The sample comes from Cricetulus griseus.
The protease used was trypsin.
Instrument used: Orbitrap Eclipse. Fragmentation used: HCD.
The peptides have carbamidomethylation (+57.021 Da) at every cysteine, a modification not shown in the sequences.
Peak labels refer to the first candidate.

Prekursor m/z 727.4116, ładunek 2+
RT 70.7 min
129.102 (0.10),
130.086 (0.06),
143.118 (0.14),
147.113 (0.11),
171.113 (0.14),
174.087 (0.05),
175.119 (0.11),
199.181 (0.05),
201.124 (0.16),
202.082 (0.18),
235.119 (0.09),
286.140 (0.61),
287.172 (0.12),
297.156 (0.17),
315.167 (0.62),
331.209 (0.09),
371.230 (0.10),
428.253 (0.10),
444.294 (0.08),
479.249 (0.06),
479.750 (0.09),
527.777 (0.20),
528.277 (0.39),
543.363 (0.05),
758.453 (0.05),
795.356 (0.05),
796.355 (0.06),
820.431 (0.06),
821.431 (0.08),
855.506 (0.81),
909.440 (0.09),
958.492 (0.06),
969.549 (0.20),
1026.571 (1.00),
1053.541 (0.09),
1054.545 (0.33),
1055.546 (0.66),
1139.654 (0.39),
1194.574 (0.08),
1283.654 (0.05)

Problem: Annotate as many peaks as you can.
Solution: 143.118: internal IG-CO, 171.113: internal IG, 174.087: a2, 175.119: y1, 201.124: internal SL, 202.082: b2, 287.172: a3, 297.156: b3-H2O, 315.167: b3, 331.209: y3, 371.230: internal SLIG, 428.253: b4, 444.294: y4, 543.363: y5, 758.453: y7, 855.506: y8, 969.549: y9, 1026.571: y10, 1139.654: y11

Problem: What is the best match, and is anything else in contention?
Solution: NSLIGNPSQVLGVR (confident, 99%)

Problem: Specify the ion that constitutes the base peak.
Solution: At m/z 1026.571 the ion is y10, which denotes the last 10 residues (GNPSQVLGVR), charge 1+.

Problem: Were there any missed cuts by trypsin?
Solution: None present.